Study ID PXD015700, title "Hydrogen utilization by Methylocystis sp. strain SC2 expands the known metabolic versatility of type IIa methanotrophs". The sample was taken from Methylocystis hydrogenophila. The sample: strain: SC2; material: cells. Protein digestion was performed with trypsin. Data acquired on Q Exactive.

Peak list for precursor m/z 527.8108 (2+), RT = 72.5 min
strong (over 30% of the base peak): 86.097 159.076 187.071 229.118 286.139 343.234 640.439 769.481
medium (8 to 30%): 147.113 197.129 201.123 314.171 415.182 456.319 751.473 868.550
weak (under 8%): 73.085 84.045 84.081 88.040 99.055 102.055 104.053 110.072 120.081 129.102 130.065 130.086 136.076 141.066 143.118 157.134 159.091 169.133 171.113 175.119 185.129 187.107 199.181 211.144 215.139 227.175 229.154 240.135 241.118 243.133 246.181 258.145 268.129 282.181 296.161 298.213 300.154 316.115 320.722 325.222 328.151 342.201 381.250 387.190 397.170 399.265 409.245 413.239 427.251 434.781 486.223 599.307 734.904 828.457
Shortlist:
#1 DAVEIALPVK - confident
Theoretical neutral mass: 1053.6070 Da
Precursor mass error: +0.0 ppm
Order not fixed by the main ion series: D1-A2, I5-A6
Peaks accounted for: imm. E-H2O at 84.05, imm. K-NH3 at 84.08, imm. L/I at 86.10, a1 at 88.04, imm. E at 102.06, y1-H2O at 129.10, y1-NH3 at 130.09, AV-CO internal at 143.12, y1 at 147.11, IA-CO internal at 157.13, a2 at 159.08, PV-CO internal at 169.13, AV internal at 171.11, IA internal at 185.13, b2 at 187.07, PV internal at 197.13, VE-CO internal at 201.12, LP internal at 211.14, EI-CO internal at 215.14, VE internal at 229.12, y2-NH3 at 229.15, EI internal at 243.13, y2 at 246.18, a3 at 258.15, b3-H2O at 268.13, ALP internal at 282.18, b3 at 286.14, EIA-H2O internal at 296.16, IAL internal at 298.21, AVE internal at 300.15, EIA internal at 314.17, y6++ at 320.72, y3-H2O at 325.22, VEI internal at 342.20, y3 at 343.23, ALPV internal at 381.25, a4 at 387.19, b4-H2O at 397.17, AVEI internal at 413.24, b4 at 415.18, y8++ at 434.78, y4 at 456.32, b6 at 599.31, y6 at 640.44, y7-H2O at 751.47, y7 at 769.48, y8 at 868.55